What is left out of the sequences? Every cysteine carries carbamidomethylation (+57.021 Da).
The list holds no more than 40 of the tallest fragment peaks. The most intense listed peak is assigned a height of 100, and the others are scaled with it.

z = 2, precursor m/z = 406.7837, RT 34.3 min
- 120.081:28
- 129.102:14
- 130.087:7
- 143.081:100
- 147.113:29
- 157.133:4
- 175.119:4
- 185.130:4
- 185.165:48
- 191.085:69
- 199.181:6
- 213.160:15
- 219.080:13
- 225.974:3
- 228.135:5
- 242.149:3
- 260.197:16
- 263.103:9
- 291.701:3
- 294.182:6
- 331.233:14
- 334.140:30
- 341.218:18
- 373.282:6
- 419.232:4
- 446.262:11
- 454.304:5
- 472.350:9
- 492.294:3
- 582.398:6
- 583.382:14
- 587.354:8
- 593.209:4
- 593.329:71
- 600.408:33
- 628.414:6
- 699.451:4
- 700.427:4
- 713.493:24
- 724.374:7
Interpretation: VLQVLIK, 0.95
Modified residues: none
Chemical formula: C39H73N9O9
Error: -0.3 ppm
Bonds covered: 6 of 6
Order not shown by the fragments: none
Peaks accounted for: 129.102 [y1-H2O] | 130.087 [y1-NH3] | 147.113 [y1] | 185.165 [a2] | 213.160 [b2] | 260.197 [y2] | 341.218 [b3] | 373.282 [y3] | 454.304 [LQVL internal] | 472.350 [y4] | 583.382 [y5-NH3] | 600.408 [y5] | 713.493 [y6]

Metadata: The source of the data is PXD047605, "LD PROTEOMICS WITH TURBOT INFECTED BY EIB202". Material from Scophthalmus maximus was analysed. Proteins were subjected to digestion with trypsin. Fragmentation by HCD; spectra measured on Q Exactive HF.